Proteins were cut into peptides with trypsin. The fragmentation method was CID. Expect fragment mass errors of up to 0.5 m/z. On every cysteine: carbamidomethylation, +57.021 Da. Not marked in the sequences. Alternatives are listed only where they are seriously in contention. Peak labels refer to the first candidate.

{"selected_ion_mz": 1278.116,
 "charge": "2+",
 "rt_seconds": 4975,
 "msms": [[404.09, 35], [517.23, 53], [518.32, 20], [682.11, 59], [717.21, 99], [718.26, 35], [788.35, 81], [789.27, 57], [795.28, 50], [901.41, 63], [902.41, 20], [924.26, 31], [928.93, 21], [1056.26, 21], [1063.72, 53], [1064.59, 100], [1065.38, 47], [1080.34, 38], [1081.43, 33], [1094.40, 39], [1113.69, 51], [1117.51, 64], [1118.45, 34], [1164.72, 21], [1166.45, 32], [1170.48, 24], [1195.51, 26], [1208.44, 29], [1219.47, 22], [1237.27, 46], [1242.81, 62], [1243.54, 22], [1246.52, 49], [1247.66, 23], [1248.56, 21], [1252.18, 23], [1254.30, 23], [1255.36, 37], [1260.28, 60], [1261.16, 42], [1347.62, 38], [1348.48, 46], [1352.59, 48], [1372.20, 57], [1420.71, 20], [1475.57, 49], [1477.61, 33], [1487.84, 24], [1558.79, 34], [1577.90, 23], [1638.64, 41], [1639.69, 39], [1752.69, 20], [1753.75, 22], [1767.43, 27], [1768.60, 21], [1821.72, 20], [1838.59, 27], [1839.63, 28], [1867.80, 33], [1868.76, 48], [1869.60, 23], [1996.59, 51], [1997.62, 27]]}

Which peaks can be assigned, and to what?
404.09 -> y4+ | 517.23 -> y5+ +L | 717.21 -> y7+ +SL | 788.35 -> y8+ +A | 901.41 -> y9+ +I | 1117.51 -> y11+ +SE | 1246.52 -> y12+ +E | 1347.62 -> y13+ +T | 1475.57 -> y14+ +Q | 1638.64 -> y15+ +Y | 1752.69 -> y16+ +N | 1867.80 -> y17+ +D | 1113.69 -> y21++ | 1170.48 -> y22++ +L | 1080.34 -> b10+ | 1208.44 -> b11+ +Q | 1838.59 -> b17+ | 1821.72 -> b17-NH3+ | 518.32 -> y5+ isotope | 718.26 -> y7+ isotope | 902.41 -> y9+ isotope | 1081.43 -> b10+ isotope | 1118.45 -> y11+ isotope | 1247.66 -> y12+ isotope | 1639.69 -> y15+ isotope | 1753.75 -> y16+ isotope | 1839.63 -> b17+ isotope | 1868.76 -> y17+ isotope

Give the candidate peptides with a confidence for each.
DTLVMGADNYQTESEIASLLAEGK
Estimated probability: 0.99

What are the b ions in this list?
b10, b11 and b17.

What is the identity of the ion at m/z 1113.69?
The signal at m/z 1113.69 corresponds to y21++, namely the last 21 residues (VMGADNYQTESEIASLLAEGK), charge 2+.

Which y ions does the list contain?
y4, y5, y7, y8, y9, y11, y12, y13, y14, y15, y16, y17, y21 and y22.

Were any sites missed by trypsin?
Missed sites: 0.